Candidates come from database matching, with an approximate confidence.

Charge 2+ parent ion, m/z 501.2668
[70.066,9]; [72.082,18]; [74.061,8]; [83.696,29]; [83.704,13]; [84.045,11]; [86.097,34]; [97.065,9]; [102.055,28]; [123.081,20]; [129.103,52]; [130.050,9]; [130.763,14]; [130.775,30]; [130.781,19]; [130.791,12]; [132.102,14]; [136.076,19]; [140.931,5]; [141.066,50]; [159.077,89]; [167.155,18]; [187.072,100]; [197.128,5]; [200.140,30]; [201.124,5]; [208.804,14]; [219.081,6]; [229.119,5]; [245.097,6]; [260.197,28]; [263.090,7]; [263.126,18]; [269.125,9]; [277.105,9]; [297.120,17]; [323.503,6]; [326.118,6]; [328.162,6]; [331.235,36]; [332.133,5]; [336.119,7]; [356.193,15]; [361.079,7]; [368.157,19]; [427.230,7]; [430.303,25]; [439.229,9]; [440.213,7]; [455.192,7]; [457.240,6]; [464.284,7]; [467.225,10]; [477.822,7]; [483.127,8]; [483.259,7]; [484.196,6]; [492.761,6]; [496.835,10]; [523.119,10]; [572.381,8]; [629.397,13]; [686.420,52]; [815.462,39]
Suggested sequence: GEEGGAAVAKL 0.99
PTMs: none; Chemical formula: C42H72N12O16; Monoisotopic mass: 1000.5189 Da; Precursor mass error: +0.1 ppm; Explained intensity: 47%; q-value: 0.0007; Taxon: Homo sapiens; Precursor neutral mass: 1000.519 Da
Identified fragments:
132.102 → y1+
260.197 → y2+
331.235 → y3+
430.303 → y4+
572.381 → y6+
629.397 → y7+
686.420 → y8+
815.462 → y9+
187.072 → b2+
159.077 → a2+
200.140 → int AK
72.082 → imm V
84.045 → imm E-H2O
86.097 → imm L/I
102.055 → imm E

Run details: The sample is from Homo sapiens. The sample: material: leukemic blasts; clinical group: acute myeloid leukemia; extract: MHC class I peptides. Undigested sample; no protease applied. Recorded on Q Exactive HF.